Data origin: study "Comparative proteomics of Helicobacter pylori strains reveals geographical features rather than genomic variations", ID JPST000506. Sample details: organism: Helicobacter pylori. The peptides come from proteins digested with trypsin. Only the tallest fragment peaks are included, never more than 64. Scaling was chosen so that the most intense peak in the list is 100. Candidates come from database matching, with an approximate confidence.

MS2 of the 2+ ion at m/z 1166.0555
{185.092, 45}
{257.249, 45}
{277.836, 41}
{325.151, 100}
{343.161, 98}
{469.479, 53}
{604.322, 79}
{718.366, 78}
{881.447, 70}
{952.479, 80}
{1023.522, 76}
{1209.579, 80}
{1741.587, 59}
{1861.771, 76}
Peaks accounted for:
| m/z | ion |
|---|---|
| 343.161 | b4-H2O |
| 604.322 | y5 |
| 718.366 | y6 |
| 881.447 | y7 |
| 952.479 | y8 |
| 1023.522 | y9 |
| 1209.579 | y10 |
Peptide: SATTLFGSGWNWAAYNLDTQK
Confidence in the match: 90%
Chemical formula: C106H151N27O33; Calculated monoisotopic mass: 2330.0968 Da; Protein match: Superoxide dismutase [Fe] (sodB, P43312); Location: 112-132; Measured neutral mass: 2330.096 Da; Stretches of unproven order: S1-N11, L17-K21